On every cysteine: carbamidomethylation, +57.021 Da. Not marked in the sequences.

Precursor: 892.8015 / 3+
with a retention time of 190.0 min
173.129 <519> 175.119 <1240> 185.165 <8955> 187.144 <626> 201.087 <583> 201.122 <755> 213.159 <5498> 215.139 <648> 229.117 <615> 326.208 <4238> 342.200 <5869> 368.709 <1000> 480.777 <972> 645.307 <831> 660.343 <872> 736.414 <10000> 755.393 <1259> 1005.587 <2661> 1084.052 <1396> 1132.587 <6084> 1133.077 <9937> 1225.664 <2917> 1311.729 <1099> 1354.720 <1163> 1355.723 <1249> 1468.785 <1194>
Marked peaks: {"736.414": "y6", "185.165": "a2", "1132.587": "y20²⁺", "342.200": "b3", "213.159": "b2", "1225.664": "y11", "1005.587": "y9", "1084.052": "y19²⁺", "1355.723": "y12+i", "175.119": "y1", "1354.720": "y12", "368.709": "y6²⁺", "201.122": "internal-VE-CO", "229.117": "internal-VE", "201.087": "internal-EA"}
Peptide call: LVEAPPSEEEKLEGYGLVPFGLFR
Reliability: highly likely
Could also be: -
Modifications: none | Calculated monoisotopic mass: 2675.3847 Da | Error: -0.7 ppm | Share of listed intensity explained: 69% | Cleavages seen: 9 of 23 | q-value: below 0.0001 | From protein: Outer membrane assembly lipoprotein YfiO (PA5441, Q9HTC5) | Taxon: Pseudomonas aeruginosa | Residues whose order the peaks leave open: L1-V2, P6-L12, G14-Y15, G16-V18, P19-F23

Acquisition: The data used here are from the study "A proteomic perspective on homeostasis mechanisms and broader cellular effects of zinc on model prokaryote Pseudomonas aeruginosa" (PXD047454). Sample from Pseudomonas aeruginosa PAO1. Experimental condition: material: cells; medium: M9 minimal medium; time: 16 h (mid-log phase). Digestion: trypsin. Source instrument: Q Exactive.